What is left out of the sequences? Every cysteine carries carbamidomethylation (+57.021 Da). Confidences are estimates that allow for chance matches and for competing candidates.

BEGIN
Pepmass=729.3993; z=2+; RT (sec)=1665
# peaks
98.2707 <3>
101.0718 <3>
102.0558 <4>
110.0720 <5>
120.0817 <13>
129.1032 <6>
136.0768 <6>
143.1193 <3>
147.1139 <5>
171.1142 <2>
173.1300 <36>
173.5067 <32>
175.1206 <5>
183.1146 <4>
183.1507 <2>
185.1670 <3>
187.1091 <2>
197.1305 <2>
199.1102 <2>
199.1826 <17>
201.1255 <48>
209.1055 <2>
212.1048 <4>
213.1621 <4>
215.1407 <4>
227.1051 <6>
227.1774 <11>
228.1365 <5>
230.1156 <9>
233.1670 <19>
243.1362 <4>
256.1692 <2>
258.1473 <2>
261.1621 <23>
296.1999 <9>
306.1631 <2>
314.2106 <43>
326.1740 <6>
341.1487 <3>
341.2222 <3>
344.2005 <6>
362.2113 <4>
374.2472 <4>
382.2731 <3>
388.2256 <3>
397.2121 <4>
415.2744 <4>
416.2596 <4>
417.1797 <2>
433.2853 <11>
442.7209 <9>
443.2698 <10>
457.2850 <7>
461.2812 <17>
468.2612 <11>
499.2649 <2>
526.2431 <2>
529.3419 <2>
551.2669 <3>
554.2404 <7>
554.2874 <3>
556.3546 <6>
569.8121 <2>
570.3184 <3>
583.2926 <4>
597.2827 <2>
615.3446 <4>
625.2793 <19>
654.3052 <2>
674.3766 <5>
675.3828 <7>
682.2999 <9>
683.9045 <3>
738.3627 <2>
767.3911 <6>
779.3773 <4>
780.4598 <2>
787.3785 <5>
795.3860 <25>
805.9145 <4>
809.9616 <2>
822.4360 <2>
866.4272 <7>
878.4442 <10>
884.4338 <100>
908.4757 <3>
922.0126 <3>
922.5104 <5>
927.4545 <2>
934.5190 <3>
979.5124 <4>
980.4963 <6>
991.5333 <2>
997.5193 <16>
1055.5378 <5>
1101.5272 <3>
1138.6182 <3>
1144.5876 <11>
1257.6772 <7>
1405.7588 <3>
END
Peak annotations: y9 884.4338, b2 201.1255, b3 314.2106, a2 173.1300, internal LF 261.1621, internal LF-CO 233.1670, internal PGFDHA 625.2793, b4 461.2812, y10 997.5193, F immonium 120.0817, y5 468.2612, y11 1144.5876, a4 433.2853, b4-H2O 443.2698, y9^2 442.7209, b3-H2O 296.1999, y12 1257.6772, y9-H2O 866.4272, internal PGFDH 554.2404, b5-H2O 556.3546, y8 787.3785, H immonium 110.0720, internal LFL 374.2472, y10-H2O 979.5124, b2-H2O 183.1146, internal VL 213.1621, y6 583.2926, internal GI-CO 143.1193, internal VL-CO 185.1670, internal PGFD 417.1797, y10^2 499.2649, internal GI 171.1142, internal HA 209.1055
Candidates, best first: {"TVLFLPGFDHAGIA": "99%"}
PTMs: none
Precursor error: +8.6 ppm
Share of listed intensity explained: 59%
Bonds covered: 7 of 13
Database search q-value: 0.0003
Taxon: Saccharomyces cerevisiae
Residues whose order the peaks leave open: T1-V2, G7-F8, H10-A14

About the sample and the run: The sample comes from Saccharomyces cerevisiae. Sample details: method: nano C18 LC, Orbitrap Fusion DDA, label-free. The proteins underwent trypsin digestion. Fragmentation type: HCD.